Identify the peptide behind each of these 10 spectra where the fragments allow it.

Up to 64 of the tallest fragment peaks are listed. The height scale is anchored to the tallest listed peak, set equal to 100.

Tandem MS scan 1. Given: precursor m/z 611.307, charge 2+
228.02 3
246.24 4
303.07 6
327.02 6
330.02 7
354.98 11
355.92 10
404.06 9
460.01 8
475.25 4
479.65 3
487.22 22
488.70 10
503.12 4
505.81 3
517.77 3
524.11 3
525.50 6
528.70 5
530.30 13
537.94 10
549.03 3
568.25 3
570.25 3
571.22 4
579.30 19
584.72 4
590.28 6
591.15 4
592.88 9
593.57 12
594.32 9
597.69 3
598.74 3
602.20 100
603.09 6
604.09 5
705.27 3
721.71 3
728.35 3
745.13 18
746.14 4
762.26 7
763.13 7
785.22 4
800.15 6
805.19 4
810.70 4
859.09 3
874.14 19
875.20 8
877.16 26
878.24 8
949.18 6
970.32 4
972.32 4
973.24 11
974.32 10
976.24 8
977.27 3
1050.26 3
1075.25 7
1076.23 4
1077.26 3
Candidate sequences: {"SGTVN[+0.9840]GTTVTAGR": "98%"}
Theoretical neutral mass: 1220.5997 Da
Intensity explained: 47%
Backbone bonds with an ion: 7 of 12
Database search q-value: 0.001
Order not fixed by the main ion series: S1-T3, A11-R13
Peak identities:
228.02	b3-H2O
303.07	y3
327.02	b4-H2O
404.06	y4
460.01	b5
488.70	y10²⁺
503.12	y5
530.30	y11-H2O²⁺
602.20	precursor-H2O²⁺
705.27	y7
745.13	y8-NH3
746.14	y8-NH3 13C
762.26	y8
800.15	b9-H2O
877.16	y9
878.24	y9 13C
972.32	b11-H2O
973.24	b11-NH3

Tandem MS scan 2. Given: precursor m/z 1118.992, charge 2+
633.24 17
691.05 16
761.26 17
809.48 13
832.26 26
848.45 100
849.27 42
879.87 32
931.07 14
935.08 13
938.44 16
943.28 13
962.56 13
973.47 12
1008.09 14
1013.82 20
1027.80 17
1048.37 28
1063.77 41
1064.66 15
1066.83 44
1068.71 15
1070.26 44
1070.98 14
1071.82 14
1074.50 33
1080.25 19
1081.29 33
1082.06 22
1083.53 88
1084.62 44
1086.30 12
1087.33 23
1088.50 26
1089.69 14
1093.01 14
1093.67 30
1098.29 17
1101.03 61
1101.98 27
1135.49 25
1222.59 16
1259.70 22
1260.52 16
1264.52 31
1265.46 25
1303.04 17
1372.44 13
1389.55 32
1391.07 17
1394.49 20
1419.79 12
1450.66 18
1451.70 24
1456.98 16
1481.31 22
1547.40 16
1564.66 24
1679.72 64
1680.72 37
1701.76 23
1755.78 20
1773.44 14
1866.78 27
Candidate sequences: {"EIESVDNGEESSISAGNASADR": "90%"}
Theoretical neutral mass: 2235.9727 Da
Intensity explained: 31%
Backbone bonds with an ion: 9 of 21
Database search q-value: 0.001
From protein: Uncharacterized protein (KP509_34G001900, A0A8T2QI90)
Order not fixed by the main ion series: E1-V5, G8-E9, S12-I13, A15-G16, N17-R22
Peak identities:
633.24	y6
761.26	y8
848.45	y9
849.27	y9 13C
973.47	b9
1048.37	y11
1135.49	y12
1264.52	y13
1265.46	y13 13C
1372.44	b13-NH3
1389.55	b13
1450.66	y15
1564.66	y16
1679.72	y17
1680.72	y17 13C
1701.76	b17-NH3

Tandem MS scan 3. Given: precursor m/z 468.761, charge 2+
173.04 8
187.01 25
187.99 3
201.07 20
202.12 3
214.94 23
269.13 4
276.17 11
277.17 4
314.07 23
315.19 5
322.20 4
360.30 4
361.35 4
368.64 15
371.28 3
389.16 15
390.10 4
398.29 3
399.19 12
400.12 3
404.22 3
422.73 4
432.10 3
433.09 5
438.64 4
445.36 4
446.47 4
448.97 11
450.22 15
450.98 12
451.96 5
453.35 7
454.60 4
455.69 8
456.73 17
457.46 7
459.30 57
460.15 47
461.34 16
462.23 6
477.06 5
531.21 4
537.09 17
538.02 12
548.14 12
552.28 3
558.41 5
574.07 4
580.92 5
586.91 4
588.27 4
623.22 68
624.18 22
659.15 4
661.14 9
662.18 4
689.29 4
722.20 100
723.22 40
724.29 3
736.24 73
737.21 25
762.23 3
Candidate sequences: {"AELYALTR": "99%"}
Theoretical neutral mass: 935.5076 Da
Intensity explained: 43%
Backbone bonds with an ion: 6 of 7
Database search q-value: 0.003
From protein: Methyltransferase type 11 domain-containing protein (KP509_15G068100, A0A8T2T4F8)
Order not fixed by the main ion series: A1-E2
Peak identities:
173.04	a2
201.07	b2
276.17	y2
314.07	b3
368.64	y6²⁺
389.16	y3
390.10	y3 13C
459.30	precursor-H2O²⁺
477.06	b4
548.14	b5
623.22	y5
624.18	y5 13C
661.14	b6
662.18	b6 13C
736.24	y6
737.21	y6 13C
762.23	b7

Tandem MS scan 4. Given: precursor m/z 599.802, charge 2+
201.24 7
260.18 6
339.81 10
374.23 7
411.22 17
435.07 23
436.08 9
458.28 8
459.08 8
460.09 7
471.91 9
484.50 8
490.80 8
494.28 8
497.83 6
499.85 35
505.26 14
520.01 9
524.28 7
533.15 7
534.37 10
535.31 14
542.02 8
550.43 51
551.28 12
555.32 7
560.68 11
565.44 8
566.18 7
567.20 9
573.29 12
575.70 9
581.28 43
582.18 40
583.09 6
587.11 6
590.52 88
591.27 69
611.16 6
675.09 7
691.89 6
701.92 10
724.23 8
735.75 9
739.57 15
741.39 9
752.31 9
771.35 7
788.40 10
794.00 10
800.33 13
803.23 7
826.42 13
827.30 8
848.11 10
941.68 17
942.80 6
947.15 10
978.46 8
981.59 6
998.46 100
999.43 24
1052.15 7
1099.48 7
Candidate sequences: {"VTGN[+0.9840]SQSITYK": "98%"}
Theoretical neutral mass: 1197.5877 Da
Intensity explained: 39%
Backbone bonds with an ion: 5 of 10
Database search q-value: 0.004
From protein: Cytochrome P450 (KP509_30G051500, A0A8T2R436)
Order not fixed by the main ion series: G3-N4, S5-S7, T9-K11
Peak identities:
201.24	b2
411.22	y3
499.85	y9²⁺
524.28	y4
550.43	y10²⁺
590.52	precursor-H2O²⁺
771.35	b8-NH3
788.40	b8
826.42	y7
827.30	y7 13C
998.46	y9
999.43	y9 13C
1099.48	y10

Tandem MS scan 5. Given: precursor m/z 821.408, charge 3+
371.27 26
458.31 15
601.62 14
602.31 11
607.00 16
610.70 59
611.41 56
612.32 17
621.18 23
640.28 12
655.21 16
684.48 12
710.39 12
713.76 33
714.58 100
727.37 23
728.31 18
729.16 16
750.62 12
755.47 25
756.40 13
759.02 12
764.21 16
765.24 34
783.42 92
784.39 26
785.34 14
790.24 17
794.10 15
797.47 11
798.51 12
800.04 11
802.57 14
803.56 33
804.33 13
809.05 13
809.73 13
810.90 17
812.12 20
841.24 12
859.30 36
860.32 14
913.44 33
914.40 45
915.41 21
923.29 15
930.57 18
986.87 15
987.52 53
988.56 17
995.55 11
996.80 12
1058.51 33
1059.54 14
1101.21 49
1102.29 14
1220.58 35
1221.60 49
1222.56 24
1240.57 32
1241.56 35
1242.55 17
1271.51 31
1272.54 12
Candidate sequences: no reliable match

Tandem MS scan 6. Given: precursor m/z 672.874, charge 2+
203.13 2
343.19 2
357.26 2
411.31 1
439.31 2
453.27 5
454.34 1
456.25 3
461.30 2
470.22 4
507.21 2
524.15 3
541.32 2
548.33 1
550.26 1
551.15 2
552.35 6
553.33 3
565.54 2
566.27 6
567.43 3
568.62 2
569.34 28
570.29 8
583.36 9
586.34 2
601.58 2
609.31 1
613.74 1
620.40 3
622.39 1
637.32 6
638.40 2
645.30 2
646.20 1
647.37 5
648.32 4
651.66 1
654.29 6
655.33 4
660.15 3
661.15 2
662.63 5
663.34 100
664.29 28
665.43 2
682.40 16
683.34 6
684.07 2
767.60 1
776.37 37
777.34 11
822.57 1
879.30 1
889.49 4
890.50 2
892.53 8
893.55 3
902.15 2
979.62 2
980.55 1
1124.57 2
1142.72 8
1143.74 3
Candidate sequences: {"VNEILLPISYPS": "99%"}
Theoretical neutral mass: 1343.7337 Da
Intensity explained: 75%
Backbone bonds with an ion: 7 of 11
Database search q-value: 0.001
From protein: SOUL heme-binding protein (KP509_29G063700, A0A8T2R9A1)
Order not fixed by the main ion series: V1-I4, P11-S12
Peak identities:
203.13	y2
453.27	y4
454.34	y4 13C
456.25	b4
541.32	a5
552.35	b5-NH3
553.33	b5-NH3 13C
566.27	y5
567.43	y5 13C
569.34	b5
570.29	b5 13C
663.34	y6
664.29	y6 13C
682.40	b6
683.34	b6 13C
776.37	y7
777.34	y7 13C
889.49	y8
890.50	y8 13C
892.53	b8
893.55	b8 13C
979.62	b9
1124.57	b10-H2O
1142.72	b10
1143.74	b10 13C

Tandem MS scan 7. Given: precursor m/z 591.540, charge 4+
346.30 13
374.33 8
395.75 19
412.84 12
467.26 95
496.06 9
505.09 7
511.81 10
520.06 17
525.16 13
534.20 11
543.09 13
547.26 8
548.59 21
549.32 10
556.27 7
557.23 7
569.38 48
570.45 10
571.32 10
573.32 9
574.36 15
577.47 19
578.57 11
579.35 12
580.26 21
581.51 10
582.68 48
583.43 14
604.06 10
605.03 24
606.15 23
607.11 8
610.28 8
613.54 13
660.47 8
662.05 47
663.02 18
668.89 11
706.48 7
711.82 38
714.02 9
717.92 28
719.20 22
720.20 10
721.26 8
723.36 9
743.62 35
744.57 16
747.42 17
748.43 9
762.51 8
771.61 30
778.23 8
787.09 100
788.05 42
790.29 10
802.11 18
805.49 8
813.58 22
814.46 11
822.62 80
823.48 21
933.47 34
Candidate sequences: {"DKDSC[+57.0215]IASYNAVVDLHNAELK at M+1": "99%"}
Theoretical neutral mass: 2361.1271 Da
Intensity explained: 34%
Backbone bonds with an ion: 7 of 20
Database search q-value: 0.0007
Order not fixed by the main ion series: D1-I6, V12-H16, N17-K21
Peak identities:
395.75	b7²⁺
556.27	y5-H2O
557.23	y5-NH3
569.38	y10²⁺
574.36	y5
605.03	y11²⁺
613.54	b11²⁺
662.05	y12²⁺
719.20	b6
720.20	b6 13C
743.62	y13²⁺
787.09	y14²⁺
790.29	b7
822.62	y15²⁺

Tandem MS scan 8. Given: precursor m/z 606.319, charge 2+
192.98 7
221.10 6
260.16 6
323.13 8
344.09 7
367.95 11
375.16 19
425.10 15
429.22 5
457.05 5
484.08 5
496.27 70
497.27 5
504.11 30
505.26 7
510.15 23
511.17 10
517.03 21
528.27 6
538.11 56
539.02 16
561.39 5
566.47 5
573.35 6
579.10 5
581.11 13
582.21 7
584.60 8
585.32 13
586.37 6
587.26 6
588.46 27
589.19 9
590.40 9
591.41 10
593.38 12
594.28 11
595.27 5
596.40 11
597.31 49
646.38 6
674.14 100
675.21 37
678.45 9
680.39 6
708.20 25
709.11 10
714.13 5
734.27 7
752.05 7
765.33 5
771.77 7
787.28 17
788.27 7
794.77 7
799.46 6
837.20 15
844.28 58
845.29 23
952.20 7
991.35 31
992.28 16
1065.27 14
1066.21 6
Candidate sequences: {"GYFGIAVEDLK": "99%"}
Theoretical neutral mass: 1210.6234 Da
Intensity explained: 70%
Backbone bonds with an ion: 8 of 10
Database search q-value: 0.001
From protein: lactoylglutathione lyase (KP509_31G063600, A0A8T2QYQ6)
Order not fixed by the main ion series: G1-Y2, A6-V7
Peak identities:
192.98	a2
260.16	y2
367.95	b3
375.16	y3
425.10	b4
496.27	y9²⁺
504.11	y4
505.26	y4 13C
510.15	a5
538.11	b5
539.02	b5 13C
581.11	a6
597.31	precursor-H2O²⁺
674.14	y6
675.21	y6 13C
708.20	b7
709.11	b7 13C
787.28	y7
788.27	y7 13C
837.20	b8
844.28	y8
845.29	y8 13C
952.20	b9
991.35	y9
992.28	y9 13C
1065.27	b10
1066.21	b10 13C

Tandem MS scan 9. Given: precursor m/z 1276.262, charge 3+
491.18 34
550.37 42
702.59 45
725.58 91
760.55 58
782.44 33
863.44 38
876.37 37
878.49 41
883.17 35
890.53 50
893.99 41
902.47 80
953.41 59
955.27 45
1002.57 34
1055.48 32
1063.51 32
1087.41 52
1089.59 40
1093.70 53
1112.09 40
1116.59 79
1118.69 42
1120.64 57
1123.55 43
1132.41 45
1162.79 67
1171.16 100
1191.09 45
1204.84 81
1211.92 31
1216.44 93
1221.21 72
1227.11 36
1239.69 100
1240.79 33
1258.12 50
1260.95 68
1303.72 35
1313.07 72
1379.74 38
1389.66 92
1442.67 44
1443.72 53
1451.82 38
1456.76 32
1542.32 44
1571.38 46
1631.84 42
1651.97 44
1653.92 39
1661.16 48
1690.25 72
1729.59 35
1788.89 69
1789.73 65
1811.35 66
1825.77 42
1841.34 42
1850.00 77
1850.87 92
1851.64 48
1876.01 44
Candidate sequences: {"GSGPTITSVNPSTNEPIATVIEASLEDYEESMQAC[+57.0215]K at M+1": "60%"}
Peak identities:
1087.41	y19²⁺
1162.79	b24²⁺
1389.66	y11
1442.67	b15
1456.76	y26²⁺
1661.16	b32²⁺
1841.34	y34²⁺

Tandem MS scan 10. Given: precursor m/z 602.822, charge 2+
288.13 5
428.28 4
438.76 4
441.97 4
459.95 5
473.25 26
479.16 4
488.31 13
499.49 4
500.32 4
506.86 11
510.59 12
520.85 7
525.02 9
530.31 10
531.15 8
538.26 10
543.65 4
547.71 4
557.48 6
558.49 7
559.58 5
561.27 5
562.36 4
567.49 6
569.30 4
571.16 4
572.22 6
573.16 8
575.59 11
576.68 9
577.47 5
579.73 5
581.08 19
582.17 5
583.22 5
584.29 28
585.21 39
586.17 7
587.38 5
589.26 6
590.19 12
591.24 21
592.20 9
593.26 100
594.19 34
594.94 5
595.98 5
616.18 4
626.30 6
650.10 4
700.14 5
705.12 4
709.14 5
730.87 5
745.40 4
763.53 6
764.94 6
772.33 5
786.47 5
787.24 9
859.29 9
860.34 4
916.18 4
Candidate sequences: {"GSSLNEQSIIR at M+1": "75%"}
Peak identities:
288.13	y2
488.31	y4
530.31	y9²⁺
571.16	b6-NH3
593.26	precursor-H2O²⁺
745.40	y6
859.29	y7
860.34	y7 13C

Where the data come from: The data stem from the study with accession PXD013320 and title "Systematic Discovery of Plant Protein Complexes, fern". The sample under study is from Ceratopteris richardii. Enzyme used for proteolysis: trypsin. The mass spectrometer used for acquisition was Orbitrap Fusion. MS2 resolution: low (0.5 m/z tolerance).